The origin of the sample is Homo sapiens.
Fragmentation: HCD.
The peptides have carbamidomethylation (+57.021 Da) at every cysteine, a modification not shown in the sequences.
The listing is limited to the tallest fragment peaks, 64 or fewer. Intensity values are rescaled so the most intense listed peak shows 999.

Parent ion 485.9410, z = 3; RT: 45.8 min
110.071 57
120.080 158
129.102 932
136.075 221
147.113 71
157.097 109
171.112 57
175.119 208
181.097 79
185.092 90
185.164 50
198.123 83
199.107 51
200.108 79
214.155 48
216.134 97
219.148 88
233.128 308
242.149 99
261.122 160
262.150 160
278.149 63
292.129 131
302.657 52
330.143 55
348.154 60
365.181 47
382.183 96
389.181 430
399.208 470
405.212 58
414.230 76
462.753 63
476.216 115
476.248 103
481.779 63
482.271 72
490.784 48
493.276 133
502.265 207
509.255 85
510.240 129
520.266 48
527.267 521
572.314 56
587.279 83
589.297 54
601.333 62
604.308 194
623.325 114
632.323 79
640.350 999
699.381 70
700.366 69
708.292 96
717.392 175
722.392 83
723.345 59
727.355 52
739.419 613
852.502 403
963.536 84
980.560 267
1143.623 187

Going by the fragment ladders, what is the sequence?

Precursor record: m/z 485.9410 | charge 3+ | neutral mass 1454.801 Da.

y ions, from the C-terminus, starting at water plus a proton (19.018):
y1 175.119: +156.101 = R
y2 262.150: +87.031 = S
y3 399.208: +137.058 = H
y4 527.267: +128.059 = Q
y5 640.350: +113.083 = L/I
y6 739.419: +99.069 = V
y7 852.502: +113.083 = L/I
y8 980.560: +128.058 = Q
y9 1143.623: +163.063 = Y
MH+ minus the last y ion: 312.19 = a mass that would fit R + R

Series: b; read from: N-terminus; start: a proton (1.007):
b2 216.134: +215.127 = tentatively K + S, order unknown
b4 476.248: +260.114 = tentatively L/I + M(+15.99), or P + Y, order unknown
b5 604.308: +128.060 = Q
b6 717.392: +113.084 = L/I

Given the precursor mass, the b ion at 216.134 and the y ion at 1143.623 break bonds that are 97.06 apart: P

From these steps alone: [215.127]PYQLVLQHSR. L stands for leucine or isoleucine, which have the same mass.

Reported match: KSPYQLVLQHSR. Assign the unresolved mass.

Gap 215.127 -> KS (215.127)
The whole peptide comes to 1454.799 Da, against 1454.801 measured.

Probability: 99%
Peak labels: y5 640.350 | y6 739.419 | y4 527.267 | y3 399.208 | PYQ internal 389.181 | y7 852.502 | PY-CO internal 233.128 | y8 980.560 | Imm-Y 136.075 | y1 175.119 | PYQL internal 502.265 | b5 604.308 | y9 1143.623 | b6 717.392 | y2 262.150 | PY internal 261.122 | YQ internal 292.129 | y4-NH3 510.240 | SPYQ internal 476.216 | y5-NH3 623.325 | b3^2 157.097 | b4 476.248 | QL internal 242.149 | b2 216.134 | y3-NH3 382.183 | SP internal 185.092 | y4-H2O 509.255 | y8-NH3 963.536 | b5-NH3 587.279 | y6-NH3 722.392 | b2-H2O 198.123 | y3^2 200.108 | y10^3 414.230 | y8-NH3^2 482.271 | b6-H2O 699.381 | b6-NH3 700.366 | y8-H2O^2 481.779 | PYQLV internal 601.333 | SPY internal 348.154 | YQL internal 405.212 | Imm-H 110.071 | y9^2 572.314 | SPY-H2O internal 330.143 | b5^2 302.657 | b2-NH3 199.107 | QL-CO internal 214.155 | y8^2 490.784